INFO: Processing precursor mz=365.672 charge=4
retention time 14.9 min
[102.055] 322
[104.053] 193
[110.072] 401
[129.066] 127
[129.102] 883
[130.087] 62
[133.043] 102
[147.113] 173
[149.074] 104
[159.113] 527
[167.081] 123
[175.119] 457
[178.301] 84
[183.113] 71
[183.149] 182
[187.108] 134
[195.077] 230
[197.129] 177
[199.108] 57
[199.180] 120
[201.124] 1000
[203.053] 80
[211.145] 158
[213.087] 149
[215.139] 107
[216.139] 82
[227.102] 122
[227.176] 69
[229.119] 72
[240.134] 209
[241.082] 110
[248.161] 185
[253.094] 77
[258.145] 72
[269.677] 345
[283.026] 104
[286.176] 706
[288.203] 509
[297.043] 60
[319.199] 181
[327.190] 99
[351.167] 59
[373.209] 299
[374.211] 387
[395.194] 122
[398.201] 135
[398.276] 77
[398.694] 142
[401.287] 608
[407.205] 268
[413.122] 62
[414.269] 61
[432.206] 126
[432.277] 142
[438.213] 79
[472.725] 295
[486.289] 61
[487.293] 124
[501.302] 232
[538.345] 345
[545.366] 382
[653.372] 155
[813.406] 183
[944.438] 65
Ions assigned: 175.119 y1 | 288.203 y2 | 401.287 y3 | 538.345 y4 | 269.677 y4^2 | 653.372 y5 | 327.190 y5^2 | 813.406 y6 | 407.205 y6^2 | 944.438 y7 | 472.725 y7^2 | 398.201 y6-H2O^2 | 398.694 y6-NH3^2 | 241.082 b2-H2O | 102.055 a1 | 413.122 C[Carbamidomethyl]DH internal | 104.053 imm. M | 110.072 imm. H | 133.043 imm. C(cam)
Best match: EEEKMC[Carbamidomethyl]DHLIR - 99%
Modifications: carbamidomethylation on C6 | Monoisotopic mass: 1458.6595 Da | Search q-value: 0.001 | From protein: Lipopolysaccharide-responsive and beige-like anchor protein (Lrba, Q9ESE1) | Residues: 1934-1944 | Precursor neutral mass: 1458.659 Da

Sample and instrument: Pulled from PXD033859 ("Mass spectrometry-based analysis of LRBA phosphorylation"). Source organism: Mus musculus. Sample conditions: strain: HEK293T; extract: trypsin digest. The proteins were cleaved with trypsin. Which instrument? Orbitrap Fusion Lumos.